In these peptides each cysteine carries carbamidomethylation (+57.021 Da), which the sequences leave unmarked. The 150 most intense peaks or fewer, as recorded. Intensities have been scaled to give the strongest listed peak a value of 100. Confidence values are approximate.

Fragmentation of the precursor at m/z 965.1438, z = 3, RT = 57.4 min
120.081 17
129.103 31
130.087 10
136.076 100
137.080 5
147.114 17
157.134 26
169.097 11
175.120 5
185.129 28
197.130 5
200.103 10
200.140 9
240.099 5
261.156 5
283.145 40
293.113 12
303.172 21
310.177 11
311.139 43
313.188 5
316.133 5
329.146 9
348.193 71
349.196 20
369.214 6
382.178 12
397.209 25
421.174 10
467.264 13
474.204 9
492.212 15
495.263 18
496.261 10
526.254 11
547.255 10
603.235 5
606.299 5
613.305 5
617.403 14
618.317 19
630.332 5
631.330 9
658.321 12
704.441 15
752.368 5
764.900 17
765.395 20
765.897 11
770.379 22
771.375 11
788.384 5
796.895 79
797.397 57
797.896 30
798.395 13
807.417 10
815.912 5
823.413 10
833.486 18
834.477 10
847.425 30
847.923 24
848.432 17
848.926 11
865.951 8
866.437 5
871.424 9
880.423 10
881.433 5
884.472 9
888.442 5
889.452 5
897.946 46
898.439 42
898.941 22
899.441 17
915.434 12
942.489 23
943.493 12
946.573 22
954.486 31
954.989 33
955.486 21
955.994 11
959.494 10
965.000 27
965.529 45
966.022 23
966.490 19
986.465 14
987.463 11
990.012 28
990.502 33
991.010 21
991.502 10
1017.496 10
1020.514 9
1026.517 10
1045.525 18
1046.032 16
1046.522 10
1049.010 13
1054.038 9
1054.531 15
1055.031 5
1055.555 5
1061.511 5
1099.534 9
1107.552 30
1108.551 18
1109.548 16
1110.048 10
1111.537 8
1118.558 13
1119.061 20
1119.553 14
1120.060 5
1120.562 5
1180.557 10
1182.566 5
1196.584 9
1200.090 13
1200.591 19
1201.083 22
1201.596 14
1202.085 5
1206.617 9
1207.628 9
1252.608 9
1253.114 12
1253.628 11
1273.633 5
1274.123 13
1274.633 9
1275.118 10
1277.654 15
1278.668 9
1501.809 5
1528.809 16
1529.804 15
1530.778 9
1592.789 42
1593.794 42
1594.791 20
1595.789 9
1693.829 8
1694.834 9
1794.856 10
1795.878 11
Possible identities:
* ALYFYEQAITTPAM[Oxidation]AVSHIMLESYK (confident, 99%)
PTMs: oxidation on M14
Elemental formula: C133H201N29O39S2
Mass error: +0.6 ppm
Explained intensity: 69%
Backbone bonds with an ion: 19 of 24
Source protein: COP9 signalosome complex subunit 3 (COPS3, Q9UNS2)
Position in protein: 201-225
Protein's organism: Homo sapiens
Neutral mass: 2892.410 Da
Identified fragments:
147.11,y1
310.18,y2
397.21,y3
526.25,y4
770.38,y6
1020.51,y8
1107.55,y9
1206.62,y10
1277.65,y11
1592.79,y14
796.90,y14^2
1693.83,y15
847.43,y15^2
897.95,y16^2
954.49,y17^2
990.01,y18^2
1054.04,y19^2
1118.56,y20^2
1200.09,y21^2
1273.63,y22^2
185.13,b2
348.19,b3
495.26,b4
658.32,b5
915.43,b7
986.47,b8
1099.53,b9
129.10,y1-H2O
130.09,y1-NH3
752.37,y6-H2O
866.44,y7-NH3
630.33,y11-H2O^2
764.90,y14-CH4SO^2
788.38,y14-NH3^2
865.95,y16-CH4SO^2
1045.53,y19-NH3^2
1119.06,b20-H2O^2
157.13,a2
467.26,a4
169.10,int(PA)
200.10,int(QA)
283.15,int(YF-CO)
293.11,int(YE)
311.14,int(YF)
313.19,int(QAI)
316.13,int(PAM[Oxidation])
329.15,int(EQA)
421.17,int(YEQ)
474.20,int(YFY)
492.21,int(YEQA)
120.08,immonium F
136.08,immonium Y
137.08,immonium Y iso1
349.20,b3 iso1
765.40,y14-CH4SO^2 iso1
765.90,y14-CH4SO^2 iso2
797.40,y14^2 iso1
797.90,y14^2 iso2
798.40,y14^2 iso3
847.92,y15^2 iso1
848.43,y15^2 iso2
848.93,y15^2 iso3
898.44,y16^2 iso1
898.94,y16^2 iso2
899.44,y16^2 iso3
954.99,y17^2 iso1
955.49,y17^2 iso2
955.99,y17^2 iso3
987.46,b8 iso1
1046.03,y19-NH3^2 iso1
1054.53,y19^2 iso1
1055.03,y19^2 iso2
1108.55,y9 iso1
1109.55,y9 iso2
1119.55,b20-H2O^2 iso1
1120.06,b20-H2O^2 iso2
1120.56,b20-H2O^2 iso3
1200.59,y21^2 iso1
1201.08,y21^2 iso2
1207.63,y10 iso1
1278.67,y11 iso1
1593.79,y14 iso1
1594.79,y14 iso2
1595.79,y14 iso3
1694.83,y15 iso1

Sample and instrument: The sample derives from Homo sapiens. Protease used: trypsin. Fragmentation = HCD.